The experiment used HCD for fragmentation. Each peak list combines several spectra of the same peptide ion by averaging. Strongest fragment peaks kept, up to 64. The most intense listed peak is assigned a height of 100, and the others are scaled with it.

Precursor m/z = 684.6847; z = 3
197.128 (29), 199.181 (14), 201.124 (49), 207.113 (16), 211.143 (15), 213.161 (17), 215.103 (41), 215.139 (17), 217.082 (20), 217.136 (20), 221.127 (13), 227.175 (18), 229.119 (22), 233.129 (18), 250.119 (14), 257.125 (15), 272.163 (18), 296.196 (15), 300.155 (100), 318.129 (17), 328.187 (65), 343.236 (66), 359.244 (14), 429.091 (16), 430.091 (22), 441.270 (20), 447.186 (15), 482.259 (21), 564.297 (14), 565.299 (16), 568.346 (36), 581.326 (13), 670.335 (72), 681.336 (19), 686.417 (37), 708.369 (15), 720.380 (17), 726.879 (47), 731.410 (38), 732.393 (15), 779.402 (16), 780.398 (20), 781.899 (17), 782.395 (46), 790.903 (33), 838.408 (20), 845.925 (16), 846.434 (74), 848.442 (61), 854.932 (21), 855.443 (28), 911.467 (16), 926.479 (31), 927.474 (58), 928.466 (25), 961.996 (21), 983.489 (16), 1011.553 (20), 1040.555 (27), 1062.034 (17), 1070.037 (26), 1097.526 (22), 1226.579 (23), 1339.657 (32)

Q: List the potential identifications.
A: ETLQQILENHDYPQPVK (99%)

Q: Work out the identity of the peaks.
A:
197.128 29 ?
199.181 14 ?
201.124 49 ?
207.113 16 ?
211.143 15 ?
213.161 17 ?
215.103 41 ?
215.139 17 ?
217.082 20 ?
217.136 20 ?
221.127 13 ?
227.175 18 ?
229.119 22 ?
233.129 18 ?
250.119 14 ?
257.125 15 ?
272.163 18 ?
296.196 15 ?
300.155 100 ?
318.129 17 ?
328.187 65 ?
343.236 66 y3
359.244 14 ?
429.091 16 ?
430.091 22 ?
441.270 20 ?
447.186 15 ?
482.259 21 ?
564.297 14 ?
565.299 16 ?
568.346 36 y5
581.326 13 ?
670.335 72 y11++
681.336 19 ?
686.417 37 ?
708.369 15 ?
720.380 17 ?
726.879 47 y12++
731.410 38 y6
732.393 15 ?
779.402 16 ?
780.398 20 ?
781.899 17 y13-H2O++
782.395 46 ?
790.903 33 y13++
838.408 20 ?
845.925 16 y14-H2O++
846.434 74 y7
848.442 61 ?
854.932 21 y14++
855.443 28 y14++ iso1
911.467 16 y15++
926.479 31 ?
927.474 58 ?
928.466 25 ?
961.996 21 y16++
983.489 16 y8
1011.553 20 ?
1040.555 27 ?
1062.034 17 ?
1070.037 26 ?
1097.526 22 y9
1226.579 23 y10
1339.657 32 y11

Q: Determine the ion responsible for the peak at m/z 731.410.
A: That's y6 at m/z 731.410, in other words the last 6 residues (YPQPVK), charge 1+.